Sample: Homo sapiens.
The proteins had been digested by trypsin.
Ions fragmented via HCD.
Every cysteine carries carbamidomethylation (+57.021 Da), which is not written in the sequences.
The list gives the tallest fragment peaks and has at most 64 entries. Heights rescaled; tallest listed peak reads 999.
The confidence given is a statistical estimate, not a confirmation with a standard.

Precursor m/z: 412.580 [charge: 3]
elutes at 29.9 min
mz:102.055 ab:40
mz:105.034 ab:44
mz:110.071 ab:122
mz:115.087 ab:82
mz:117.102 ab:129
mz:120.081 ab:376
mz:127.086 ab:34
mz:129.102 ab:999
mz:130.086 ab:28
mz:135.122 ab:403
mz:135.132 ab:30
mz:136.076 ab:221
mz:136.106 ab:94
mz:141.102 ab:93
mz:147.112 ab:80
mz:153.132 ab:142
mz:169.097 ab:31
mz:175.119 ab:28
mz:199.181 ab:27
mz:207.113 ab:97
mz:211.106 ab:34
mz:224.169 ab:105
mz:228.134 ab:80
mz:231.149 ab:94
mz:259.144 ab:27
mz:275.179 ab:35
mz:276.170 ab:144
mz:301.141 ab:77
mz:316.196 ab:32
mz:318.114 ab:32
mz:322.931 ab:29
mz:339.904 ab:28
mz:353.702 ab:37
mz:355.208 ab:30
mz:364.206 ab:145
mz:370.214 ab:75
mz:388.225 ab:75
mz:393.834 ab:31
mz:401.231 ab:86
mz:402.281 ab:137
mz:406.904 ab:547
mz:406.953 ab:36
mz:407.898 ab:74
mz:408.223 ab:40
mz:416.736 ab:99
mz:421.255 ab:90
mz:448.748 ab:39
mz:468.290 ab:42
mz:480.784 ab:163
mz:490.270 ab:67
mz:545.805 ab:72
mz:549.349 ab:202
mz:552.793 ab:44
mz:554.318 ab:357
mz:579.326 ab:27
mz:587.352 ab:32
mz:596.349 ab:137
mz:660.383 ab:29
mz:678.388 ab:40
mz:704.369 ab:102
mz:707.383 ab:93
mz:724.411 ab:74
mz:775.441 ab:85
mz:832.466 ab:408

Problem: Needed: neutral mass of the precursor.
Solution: 1234.718 Da, the result of (m/z minus 1.00728) times 3.

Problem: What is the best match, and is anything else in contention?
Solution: KFKGPEFVRK
Confidence: near certain

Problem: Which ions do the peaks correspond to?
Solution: y1 at 147.112, y3 at 402.281, y4 at 549.349, y4^2 at 275.179, y5 at 678.388, y6 at 775.441, y6^2 at 388.225, y7 at 832.466, y7^2 at 416.736, y8^2 at 480.784, y9^2 at 554.318, b2 at 276.170, b4^2 at 231.149, y1-H2O at 129.102, y1-NH3 at 130.086, y5-H2O at 660.383, y7-NH3^2 at 408.223, y9-NH3^2 at 545.805, b2-NH3 at 259.144, p-NH3^3 at 406.904, immonium E at 102.055, immonium F at 120.081

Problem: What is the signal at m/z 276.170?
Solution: Peak at m/z 276.170, assigned b2: the first 2 residues (KF), charge 1+.

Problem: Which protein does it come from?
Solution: Serrate RNA effector molecule homolog (SRRT, Q9BXP5), residues 721 to 730.